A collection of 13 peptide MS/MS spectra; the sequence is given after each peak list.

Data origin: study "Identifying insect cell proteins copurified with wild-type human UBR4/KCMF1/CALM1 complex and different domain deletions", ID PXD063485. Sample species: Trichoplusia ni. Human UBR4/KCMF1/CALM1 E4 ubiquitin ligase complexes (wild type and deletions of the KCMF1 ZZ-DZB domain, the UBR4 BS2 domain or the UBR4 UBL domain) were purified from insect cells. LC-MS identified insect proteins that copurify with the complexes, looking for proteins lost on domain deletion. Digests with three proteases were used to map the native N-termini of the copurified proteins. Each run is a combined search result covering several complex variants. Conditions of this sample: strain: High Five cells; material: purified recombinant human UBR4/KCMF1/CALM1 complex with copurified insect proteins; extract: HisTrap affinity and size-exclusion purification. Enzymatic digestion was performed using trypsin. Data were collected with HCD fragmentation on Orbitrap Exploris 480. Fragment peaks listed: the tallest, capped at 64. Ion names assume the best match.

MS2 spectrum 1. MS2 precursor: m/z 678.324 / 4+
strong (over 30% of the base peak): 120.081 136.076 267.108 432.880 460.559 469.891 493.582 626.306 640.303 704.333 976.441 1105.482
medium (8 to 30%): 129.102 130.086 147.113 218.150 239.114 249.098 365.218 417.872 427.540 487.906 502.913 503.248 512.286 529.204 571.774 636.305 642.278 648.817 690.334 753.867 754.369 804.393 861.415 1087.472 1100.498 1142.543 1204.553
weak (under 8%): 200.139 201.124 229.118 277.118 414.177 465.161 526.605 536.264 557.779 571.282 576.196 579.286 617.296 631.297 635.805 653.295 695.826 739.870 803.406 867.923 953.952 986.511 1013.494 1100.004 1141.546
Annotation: 120.081 -> imm F, 129.102 -> y1-H2O, 130.086 -> y1-NH3, 136.076 -> imm Y, 147.113 -> y1, 200.139 -> y2-H2O, 201.124 -> y2-NH3, 218.150 -> y2, 229.118 -> DL internal, 239.114 -> a2, 249.098 -> b2-H2O, 267.108 -> b2, 277.118 -> EF internal, 365.218 -> y3, 414.177 -> b3, 465.161 -> EDGY internal, 469.891 -> b11^3+, 502.913 -> b12^3+, 503.248 -> b12^3+ 13C, 512.286 -> y4, 529.204 -> b4, 571.774 -> b9^2+, 617.296 -> b15^3+, 631.297 -> b10-H2O^2+, 636.305 -> b16^3+, 640.303 -> b10^2+, 690.334 -> y17^3+, 695.826 -> b11-NH3^2+, 704.333 -> b11^2+, 753.867 -> b12^2+, 754.369 -> b12^2+ 13C, 803.406 -> b13^2+, 804.393 -> y6, 861.415 -> y7, 867.923 -> b14^2+, 953.952 -> b16^2+, 976.441 -> y8, 1087.472 -> y9-H2O, 1100.004 -> b18^2+, 1100.498 -> b18^2+ 13C, 1105.482 -> y9, 1142.543 -> b9, 1204.553 -> y10
Call: HEFDLIC[Carbamidomethyl]RAHQVVEDGYEFFAK [0.99]
Molecular formula: C123H176N32O36S; Explained intensity: 75%; Organism: Trichoplusia ni

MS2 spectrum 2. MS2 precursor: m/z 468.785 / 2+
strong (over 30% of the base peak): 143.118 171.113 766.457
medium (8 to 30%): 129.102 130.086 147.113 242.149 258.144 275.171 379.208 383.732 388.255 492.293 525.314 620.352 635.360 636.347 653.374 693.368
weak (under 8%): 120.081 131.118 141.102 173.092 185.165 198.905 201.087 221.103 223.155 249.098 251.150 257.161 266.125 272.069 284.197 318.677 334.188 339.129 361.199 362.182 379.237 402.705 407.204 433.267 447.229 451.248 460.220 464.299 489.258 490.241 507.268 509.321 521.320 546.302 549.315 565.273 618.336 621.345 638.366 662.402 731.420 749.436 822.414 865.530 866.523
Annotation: 129.102 -> y1-H2O, 130.086 -> y1-NH3, 143.118 -> a2, 147.113 -> y1, 171.113 -> b2, 223.155 -> HL-CO internal, 242.149 -> IQ internal, 251.150 -> HL internal, 257.161 -> y2-H2O, 258.144 -> y2-NH3, 266.125 -> QH internal, 275.171 -> y2, 284.197 -> b3, 318.677 -> y5-NH3^2+, 379.208 -> IQH internal, 383.732 -> y6^2+, 388.255 -> y3, 433.267 -> y7^2+, 492.293 -> IQHL internal, 507.268 -> QHLQ internal, 521.320 -> a5, 525.314 -> y4, 549.315 -> b5, 636.347 -> y5-NH3, 653.374 -> y5, 662.402 -> b6, 749.436 -> y6-NH3, 766.457 -> y6, 865.530 -> y7
Call: AVIQHLQK [0.99]
Molecular formula: C42H73N13O11; Explained intensity: 78%; Organism: Trichoplusia ni

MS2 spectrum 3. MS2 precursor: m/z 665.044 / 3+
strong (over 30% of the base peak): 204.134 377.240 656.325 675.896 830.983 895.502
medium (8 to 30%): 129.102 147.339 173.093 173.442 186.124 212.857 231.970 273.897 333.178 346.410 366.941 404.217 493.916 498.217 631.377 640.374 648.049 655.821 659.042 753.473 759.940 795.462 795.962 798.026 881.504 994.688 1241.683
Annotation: 129.102 -> y1-H2O, 173.093 -> AT internal, 186.124 -> y2-H2O, 204.134 -> y2, 333.178 -> y3, 377.240 -> b6^2+, 404.217 -> y4, 631.377 -> b12-H2O^2+, 640.374 -> b12^2+, 659.042 -> prec-H2O^3+, 675.896 -> b13^2+, 753.473 -> b6, 759.940 -> b15^2+, 795.462 -> b16^2+, 795.962 -> b16^2+ 13C, 830.983 -> b17^2+, 895.502 -> b18^2+
Call: LIRRVDSPVAATAPAAAEGK [0.90]
Molecular formula: C86H149N27O27; Explained intensity: 65%

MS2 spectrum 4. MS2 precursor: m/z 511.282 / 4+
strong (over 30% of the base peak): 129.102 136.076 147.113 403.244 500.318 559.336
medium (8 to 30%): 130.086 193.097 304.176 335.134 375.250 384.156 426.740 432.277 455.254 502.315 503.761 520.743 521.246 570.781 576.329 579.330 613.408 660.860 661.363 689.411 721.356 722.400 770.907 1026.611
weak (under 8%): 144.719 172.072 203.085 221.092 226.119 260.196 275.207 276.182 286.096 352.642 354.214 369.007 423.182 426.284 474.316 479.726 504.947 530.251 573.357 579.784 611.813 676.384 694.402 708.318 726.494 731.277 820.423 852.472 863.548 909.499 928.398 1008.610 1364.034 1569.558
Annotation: 129.102 -> y1-H2O, 130.086 -> y1-NH3, 136.076 -> imm Y, 147.113 -> y1, 193.097 -> GY-CO internal, 221.092 -> GY internal, 226.119 -> PQ internal, 275.207 -> y2, 276.182 -> a2, 304.176 -> b2, 354.214 -> PQK internal, 375.250 -> a3, 384.156 -> GYY internal, 403.244 -> b3, 432.277 -> y7^2+, 474.316 -> a4, 500.318 -> y4, 502.315 -> b4, 559.336 -> b5, 579.330 -> y9^2+, 613.408 -> y5, 660.860 -> y10^2+, 661.363 -> y10^2+ 13C, 694.402 -> a6, 722.400 -> b6, 726.494 -> y6, 770.907 -> y12^2+, 820.423 -> b13^2+, 863.548 -> y7, 1026.611 -> y8
Call: RFVVGYYMYHILPQKK [0.99]
Molecular formula: C99H148N24O21S; Explained intensity: 66%; Organism: Trichoplusia ni

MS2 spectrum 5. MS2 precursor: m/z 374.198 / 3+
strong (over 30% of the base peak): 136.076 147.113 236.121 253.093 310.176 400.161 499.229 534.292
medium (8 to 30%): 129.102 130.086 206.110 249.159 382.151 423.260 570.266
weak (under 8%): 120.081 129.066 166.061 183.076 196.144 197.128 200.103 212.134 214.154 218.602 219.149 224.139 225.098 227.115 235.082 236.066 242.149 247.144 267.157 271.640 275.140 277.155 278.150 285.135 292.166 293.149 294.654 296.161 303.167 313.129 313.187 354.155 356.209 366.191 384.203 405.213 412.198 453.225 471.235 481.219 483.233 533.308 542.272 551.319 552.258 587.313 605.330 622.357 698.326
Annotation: 120.081 -> imm F, 129.102 -> y1-H2O, 130.086 -> y1-NH3, 136.076 -> imm Y, 147.113 -> y1, 200.103 -> AQ internal, 212.134 -> y3^2+, 214.154 -> QL-CO internal, 219.149 -> FV-CO internal, 225.098 -> a2, 235.082 -> b2-H2O, 242.149 -> QL internal, 247.144 -> FV internal, 249.159 -> LY-CO internal, 253.093 -> b2, 277.155 -> LY internal, 285.135 -> HF internal, 292.166 -> y2-H2O, 293.149 -> y2-NH3, 303.167 -> y5-NH3^2+, 310.176 -> y2, 313.187 -> AQL internal, 382.151 -> b3-H2O, 384.203 -> HFV internal, 400.161 -> b3, 405.213 -> QLY internal, 423.260 -> y3, 471.235 -> a4, 481.219 -> b4-H2O, 499.229 -> b4, 533.308 -> y4-H2O, 534.292 -> y4-NH3, 542.272 -> a5, 551.319 -> y4, 552.258 -> b5-H2O, 570.266 -> b5, 605.330 -> y5-NH3, 622.357 -> y5, 698.326 -> b6
Call: DHFVAQLYK [0.99]
Molecular formula: C53H77N13O14; Explained intensity: 85%; Organism: Trichoplusia ni

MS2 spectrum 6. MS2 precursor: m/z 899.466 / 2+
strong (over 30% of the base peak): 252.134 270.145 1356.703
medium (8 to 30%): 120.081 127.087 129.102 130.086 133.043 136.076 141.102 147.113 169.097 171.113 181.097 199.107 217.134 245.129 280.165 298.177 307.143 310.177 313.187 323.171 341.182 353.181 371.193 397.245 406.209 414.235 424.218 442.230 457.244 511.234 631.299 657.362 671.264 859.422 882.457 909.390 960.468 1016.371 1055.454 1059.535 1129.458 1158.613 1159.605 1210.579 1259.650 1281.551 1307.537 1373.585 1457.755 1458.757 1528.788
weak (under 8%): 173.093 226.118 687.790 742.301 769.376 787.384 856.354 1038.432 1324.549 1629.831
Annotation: 120.081 -> imm F, 129.102 -> y1-H2O, 130.086 -> y1-NH3, 136.076 -> imm Y, 141.102 -> a2, 147.113 -> y1, 169.097 -> b2, 171.113 -> PT-CO internal, 173.093 -> TA internal, 181.097 -> PT-H2O internal, 199.107 -> PT internal, 252.134 -> b3-H2O, 270.145 -> b3, 280.165 -> PTV-H2O internal, 298.177 -> PTV internal, 310.177 -> y2, 313.187 -> a4, 323.171 -> b4-H2O, 341.182 -> b4, 371.193 -> PTAT internal, 397.245 -> PTVV internal, 414.235 -> a5, 424.218 -> b5-H2O, 442.230 -> b5, 457.244 -> y3, 657.362 -> y5, 859.422 -> y7, 960.468 -> y8, 1059.535 -> y9, 1158.613 -> y10, 1259.650 -> y11, 1356.703 -> y12, 1457.755 -> y13, 1458.757 -> y13 13C, 1528.788 -> y14, 1629.831 -> y15
Call: APTATPTVVTSDSIFYK [0.99]
Molecular formula: C82H128N18O27; Explained intensity: 69%; Organism: Trichoplusia ni

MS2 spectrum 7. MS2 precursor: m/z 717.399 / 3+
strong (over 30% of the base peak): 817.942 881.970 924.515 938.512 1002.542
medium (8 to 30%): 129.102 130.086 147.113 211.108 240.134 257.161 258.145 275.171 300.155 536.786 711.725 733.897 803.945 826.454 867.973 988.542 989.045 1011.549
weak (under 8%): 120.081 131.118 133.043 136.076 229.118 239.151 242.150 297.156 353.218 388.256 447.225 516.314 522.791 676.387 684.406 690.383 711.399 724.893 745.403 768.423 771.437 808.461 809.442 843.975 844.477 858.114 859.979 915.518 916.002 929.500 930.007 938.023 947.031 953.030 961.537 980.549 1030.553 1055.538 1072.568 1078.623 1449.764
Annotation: 120.081 -> imm F, 129.102 -> y1-H2O, 130.086 -> y1-NH3, 147.113 -> y1, 211.108 -> b2-H2O, 229.118 -> b2, 242.150 -> QI internal, 257.161 -> y2-H2O, 258.145 -> y2-NH3, 275.171 -> y2, 297.156 -> PAQ internal, 300.155 -> b3, 388.256 -> y3, 447.225 -> b4, 516.314 -> y4, 536.786 -> b10^2+, 684.406 -> y6, 690.383 -> b13^2+, 711.399 -> prec-H2O^3+, 711.725 -> prec-NH3^3+, 724.893 -> b14-H2O^2+, 733.897 -> b14^2+, 745.403 -> b7, 771.437 -> y7, 808.461 -> y15-NH3^2+, 817.942 -> b16^2+, 843.975 -> y16-NH3^2+, 844.477 -> y16-NH3^2+ 13C, 881.970 -> b17^2+, 929.500 -> b18-H2O^2+, 930.007 -> b18-NH3^2+, 938.512 -> b18^2+, 953.030 -> y18-NH3^2+, 961.537 -> y18^2+, 1002.542 -> b19^2+, 1055.538 -> b10-NH3, 1072.568 -> b10, 1078.623 -> y10, 1449.764 -> b14-NH3
Call: [Acetyl]-SVAFAARGNRPPLSPAQIQK [0.99]
Molecular formula: C95H156N30O27; Explained intensity: 70%; Organism: Trichoplusia ni

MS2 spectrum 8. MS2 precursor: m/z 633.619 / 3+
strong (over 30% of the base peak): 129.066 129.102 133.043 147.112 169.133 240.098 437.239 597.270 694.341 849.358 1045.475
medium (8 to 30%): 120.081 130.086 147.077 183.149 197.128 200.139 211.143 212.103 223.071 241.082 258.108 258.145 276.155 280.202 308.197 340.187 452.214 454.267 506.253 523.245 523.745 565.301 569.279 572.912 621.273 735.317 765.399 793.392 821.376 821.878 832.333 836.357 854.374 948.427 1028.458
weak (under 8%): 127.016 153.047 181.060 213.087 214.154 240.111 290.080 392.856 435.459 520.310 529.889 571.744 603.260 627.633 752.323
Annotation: 129.102 -> y1-H2O, 130.086 -> y1-NH3, 133.043 -> imm C(cam), 147.112 -> y1, 169.133 -> PV-CO internal, 183.149 -> PL-CO internal, 197.128 -> PV internal, 211.143 -> PL internal, 240.098 -> b2-H2O, 241.082 -> b2-NH3, 258.108 -> b2, 258.145 -> y2-H2O, 276.155 -> y2, 290.080 -> EC[Carbamidomethyl] internal, 308.197 -> PPL internal, 340.187 -> PLE internal, 437.239 -> PPLE internal, 452.214 -> b4, 523.245 -> y9^2+, 565.301 -> b5, 597.270 -> PPLEC[Carbamidomethyl] internal, 603.260 -> y10^2+, 621.273 -> y5, 694.341 -> b6, 735.317 -> y6, 821.376 -> y14^2+, 821.878 -> y14^2+ 13C, 832.333 -> y7-NH3, 836.357 -> b7-H2O, 849.358 -> y7, 854.374 -> b7, 948.427 -> y8, 1028.458 -> y9-NH3, 1045.475 -> y9
Call: EQPPLEC[Carbamidomethyl]PVNNDTEEK [0.99]
Molecular formula: C78H123N21O32S; Explained intensity: 72%; Organism: Trichoplusia ni

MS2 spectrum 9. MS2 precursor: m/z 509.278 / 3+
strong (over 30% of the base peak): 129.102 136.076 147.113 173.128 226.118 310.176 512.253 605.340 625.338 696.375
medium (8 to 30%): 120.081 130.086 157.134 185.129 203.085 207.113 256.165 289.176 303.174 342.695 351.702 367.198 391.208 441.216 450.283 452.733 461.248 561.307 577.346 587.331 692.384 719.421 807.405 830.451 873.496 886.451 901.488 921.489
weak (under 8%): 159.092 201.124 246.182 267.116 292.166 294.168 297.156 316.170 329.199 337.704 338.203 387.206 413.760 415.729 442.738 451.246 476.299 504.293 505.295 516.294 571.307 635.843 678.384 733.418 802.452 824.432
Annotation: 129.102 -> y1-H2O, 130.086 -> y1-NH3, 136.076 -> imm Y, 147.113 -> y1, 157.134 -> AI-CO internal, 185.129 -> AI internal, 203.085 -> AM internal, 207.113 -> a2, 226.118 -> PQ internal, 256.165 -> AIA internal, 292.166 -> y2-H2O, 294.168 -> b5-H2O^2+, 297.156 -> PQA internal, 303.174 -> b5^2+, 310.176 -> y2, 316.170 -> IAM internal, 342.695 -> b6-H2O^2+, 351.702 -> b6^2+, 387.206 -> AIAM internal, 391.208 -> b3, 415.729 -> b7^2+, 441.216 -> y3, 442.738 -> b8-NH3^2+, 451.246 -> b8^2+, 452.733 -> y8-NH3^2+, 461.248 -> y8^2+, 476.299 -> a4, 504.293 -> b4, 512.253 -> y4, 577.346 -> a5, 587.331 -> b5-H2O, 605.340 -> b5, 625.338 -> y5, 696.375 -> y6, 802.452 -> a7, 807.405 -> y7-NH3, 824.432 -> y7, 830.451 -> b7, 873.496 -> a8, 901.488 -> b8, 921.489 -> y8
Call: AYRLTPQAIAMYK [0.99]
Molecular formula: C70H112N18O18S; Explained intensity: 80%; Organism: Trichoplusia ni

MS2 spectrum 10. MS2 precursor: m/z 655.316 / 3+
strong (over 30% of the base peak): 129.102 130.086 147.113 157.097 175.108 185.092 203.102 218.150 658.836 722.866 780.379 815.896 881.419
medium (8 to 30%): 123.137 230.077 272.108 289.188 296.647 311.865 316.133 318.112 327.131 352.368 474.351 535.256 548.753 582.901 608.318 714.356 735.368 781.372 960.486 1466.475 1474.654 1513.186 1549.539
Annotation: 129.102 -> y1-H2O, 130.086 -> y1-NH3, 147.113 -> y1, 175.108 -> a2, 185.092 -> b2-H2O, 203.102 -> b2, 218.150 -> y2, 289.188 -> y3, 316.133 -> b3-H2O, 318.112 -> MAD internal, 535.256 -> y5, 658.836 -> y12^2+, 714.356 -> y13-NH3^2+, 722.866 -> y13^2+, 735.368 -> y7, 780.379 -> y14^2+, 815.896 -> y15^2+, 881.419 -> y16^2+, 960.486 -> y9
Call: TTMADQERAPQSIMDAAK [0.90]
Molecular formula: C79H134N24O30S2; Explained intensity: 76%; Organism: Trichoplusia ni

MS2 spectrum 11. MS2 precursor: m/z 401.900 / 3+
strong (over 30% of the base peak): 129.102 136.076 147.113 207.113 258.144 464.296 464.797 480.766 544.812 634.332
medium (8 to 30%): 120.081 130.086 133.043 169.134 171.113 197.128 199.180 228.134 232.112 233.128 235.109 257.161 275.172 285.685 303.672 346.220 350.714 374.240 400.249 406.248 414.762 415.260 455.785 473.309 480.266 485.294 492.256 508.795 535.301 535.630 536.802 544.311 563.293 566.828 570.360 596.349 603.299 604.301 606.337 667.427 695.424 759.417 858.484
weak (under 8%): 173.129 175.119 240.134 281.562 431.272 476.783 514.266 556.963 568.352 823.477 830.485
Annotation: 129.102 -> y1-H2O, 130.086 -> y1-NH3, 136.076 -> imm Y, 147.113 -> y1, 207.113 -> a2, 235.109 -> b2, 240.134 -> AAP internal, 257.161 -> y2-H2O, 258.144 -> y2-NH3, 275.172 -> y2, 285.685 -> y5^2+, 374.240 -> y3, 473.309 -> y4, 476.783 -> y9-NH3^2+, 485.294 -> y9^2+, 492.256 -> b4, 535.301 -> a5, 563.293 -> b5, 566.828 -> y10^2+, 570.360 -> y5, 606.337 -> a6, 634.332 -> b6
Call: AYTRAAPVVQK [0.99]
Molecular formula: C54H90N16O15; Explained intensity: 45%; Organism: Trichoplusia ni

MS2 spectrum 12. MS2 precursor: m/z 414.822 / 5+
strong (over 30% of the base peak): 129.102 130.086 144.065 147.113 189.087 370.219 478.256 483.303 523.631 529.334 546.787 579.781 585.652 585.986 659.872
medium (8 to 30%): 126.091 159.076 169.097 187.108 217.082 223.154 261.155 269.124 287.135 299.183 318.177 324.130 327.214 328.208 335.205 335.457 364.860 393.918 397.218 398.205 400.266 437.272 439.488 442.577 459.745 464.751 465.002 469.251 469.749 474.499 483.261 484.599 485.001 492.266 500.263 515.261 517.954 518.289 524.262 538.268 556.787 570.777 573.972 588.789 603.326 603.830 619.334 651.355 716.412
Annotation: 129.102 -> y1-H2O, 130.086 -> y1-NH3, 147.113 -> y1, 187.108 -> a2, 269.124 -> NTA-H2O internal, 287.135 -> NTA internal, 324.130 -> GEH internal, 364.860 -> y9^3+, 469.251 -> y8-H2O^2+, 469.749 -> y8-H2O^2+ 13C, 478.256 -> y8^2+, 523.631 -> y13^3+, 538.268 -> y9-NH3^2+, 546.787 -> y9^2+, 585.652 -> y15^3+, 585.986 -> y15^3+ 13C, 603.326 -> y10^2+, 603.830 -> y10^2+ 13C, 619.334 -> y16^3+, 651.355 -> y11-NH3^2+, 659.872 -> y11^2+, 716.412 -> y12^2+
Call: VDTGEHILIHHTRNTAQK [0.99]
Molecular formula: C88H144N30O28; Explained intensity: 44%; Organism: Trichoplusia ni

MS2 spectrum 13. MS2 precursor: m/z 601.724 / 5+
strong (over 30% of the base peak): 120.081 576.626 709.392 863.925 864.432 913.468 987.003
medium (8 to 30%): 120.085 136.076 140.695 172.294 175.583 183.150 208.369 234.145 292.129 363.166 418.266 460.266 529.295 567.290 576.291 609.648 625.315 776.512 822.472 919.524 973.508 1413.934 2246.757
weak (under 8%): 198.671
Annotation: 120.081 -> imm F, 136.076 -> imm Y, 234.145 -> y2, 292.129 -> YQ internal, 363.166 -> YQA internal, 418.266 -> y4, 460.266 -> y8^2+, 529.295 -> y5-NH3, 576.291 -> b14^3+, 625.315 -> b5, 709.392 -> y6, 822.472 -> y7, 863.925 -> b14^2+, 864.432 -> b14^2+ 13C, 913.468 -> b15^2+, 919.524 -> y8, 987.003 -> b16^2+
Call: C[Carbamidomethyl]TLHLKPDERISFEVFLPIYQAISK [0.90]
Molecular formula: C139H218N34O38S; Explained intensity: 75%; Organism: Trichoplusia ni